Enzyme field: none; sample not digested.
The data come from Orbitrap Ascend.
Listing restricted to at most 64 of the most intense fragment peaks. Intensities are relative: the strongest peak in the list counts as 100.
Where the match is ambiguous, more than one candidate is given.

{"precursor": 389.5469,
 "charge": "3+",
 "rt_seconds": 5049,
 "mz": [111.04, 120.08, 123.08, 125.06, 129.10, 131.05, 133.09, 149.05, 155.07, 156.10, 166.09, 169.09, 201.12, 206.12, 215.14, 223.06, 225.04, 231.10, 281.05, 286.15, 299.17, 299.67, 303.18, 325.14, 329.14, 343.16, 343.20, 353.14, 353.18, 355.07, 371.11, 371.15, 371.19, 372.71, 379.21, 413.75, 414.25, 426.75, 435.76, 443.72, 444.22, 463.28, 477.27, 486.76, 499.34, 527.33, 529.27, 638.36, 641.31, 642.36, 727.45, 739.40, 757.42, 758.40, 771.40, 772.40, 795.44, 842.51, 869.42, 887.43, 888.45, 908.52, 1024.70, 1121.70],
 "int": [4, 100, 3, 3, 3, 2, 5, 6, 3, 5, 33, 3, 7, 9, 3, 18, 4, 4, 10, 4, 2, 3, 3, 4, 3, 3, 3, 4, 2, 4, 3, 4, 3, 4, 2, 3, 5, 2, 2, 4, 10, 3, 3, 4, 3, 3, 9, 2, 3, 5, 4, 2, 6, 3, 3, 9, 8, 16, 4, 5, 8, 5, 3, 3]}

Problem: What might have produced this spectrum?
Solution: REKLTELMF
Reliability: firm, 99%
Close rivals: n/a

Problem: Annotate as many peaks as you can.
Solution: 120.08 is imm F | 166.09 is y1 | 286.15 is b2 | 379.21 is b6++ | 414.25 is b3 | 426.75 is b7-H2O++ | 435.76 is b7++ | 499.34 is a4 | 527.33 is b4 | 739.40 is b6-H2O | 757.42 is b6

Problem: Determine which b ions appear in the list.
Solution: b2, b3, b4, b6 and b7.